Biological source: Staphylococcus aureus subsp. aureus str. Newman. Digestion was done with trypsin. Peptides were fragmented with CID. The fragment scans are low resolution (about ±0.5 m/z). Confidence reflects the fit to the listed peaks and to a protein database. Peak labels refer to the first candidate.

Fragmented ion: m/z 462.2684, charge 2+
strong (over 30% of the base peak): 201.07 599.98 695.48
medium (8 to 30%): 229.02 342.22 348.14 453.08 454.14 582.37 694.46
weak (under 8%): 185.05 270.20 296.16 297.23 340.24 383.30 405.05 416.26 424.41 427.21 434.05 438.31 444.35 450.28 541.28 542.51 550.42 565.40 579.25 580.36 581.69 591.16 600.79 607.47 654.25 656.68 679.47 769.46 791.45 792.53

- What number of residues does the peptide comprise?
  Residue count: 8.

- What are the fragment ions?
  201.07 → a2
229.02 → b2
270.20 → y2
342.22 → b3
348.14 → y6++
383.30 → y3
453.08 → precursor-H2O++
541.28 → b5
565.40 → y5-NH3
582.37 → y5
695.48 → y6
769.46 → b7
791.45 → y7-NH3
792.53 → y7-NH3 M+1

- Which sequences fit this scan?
  1. DIIQALDK[+8.0142]: 99%